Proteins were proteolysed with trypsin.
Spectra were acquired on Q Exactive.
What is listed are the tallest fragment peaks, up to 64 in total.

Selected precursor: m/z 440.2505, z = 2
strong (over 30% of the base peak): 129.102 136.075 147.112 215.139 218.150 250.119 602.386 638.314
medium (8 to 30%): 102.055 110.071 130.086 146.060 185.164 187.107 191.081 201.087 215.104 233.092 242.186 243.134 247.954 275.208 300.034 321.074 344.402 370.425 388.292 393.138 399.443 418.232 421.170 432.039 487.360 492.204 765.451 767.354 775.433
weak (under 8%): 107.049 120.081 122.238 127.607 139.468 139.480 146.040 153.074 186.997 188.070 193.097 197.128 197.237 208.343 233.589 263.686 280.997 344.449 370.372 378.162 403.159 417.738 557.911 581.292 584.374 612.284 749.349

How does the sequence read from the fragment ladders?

Precursor: m/z 440.2505; charge: 2+; neutral mass: 878.486 Da.

y series, C-terminal residue first, counted from water plus a proton (19.018):
y1 147.112: +128.094 = K
y2 275.208: +128.096 = K
y3 388.292: +113.084 = L/I
y4 487.360: +99.068 = V
y5 602.386: +115.026 = D
y6 765.451: +163.065 = Y
Spacing between the final y ion and MH+: 114.04 = N

b ladder from the N-terminus, baseline proton = 1.007:
b(n) 393.138: +392.131 = a gap that this step does not resolve
b(n) 492.204: +99.066 = V
MH+ minus water minus the last b ion: 369.28 = a gap that this step does not resolve

Match: NYDVIKK, calculated mass 878.486 Da. The mass differences alone cannot distinguish L from I.

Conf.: 0.99
Interpreted peaks: {"136.075": "Imm-Y", "602.386": "y5", "129.102": "y1-H2O", "250.119": "a2", "147.112": "y1", "130.086": "y1-NH3", "487.360": "y4", "388.292": "y3", "765.451": "y6", "393.138": "b3", "275.208": "y2", "492.204": "b4", "584.374": "y5-H2O"}
Probable co-eluting peptide: LEGYAEAK (2+), giving y2 218.150, b2 243.134, y4 418.232, y5 581.292, y6 638.314, y7 767.354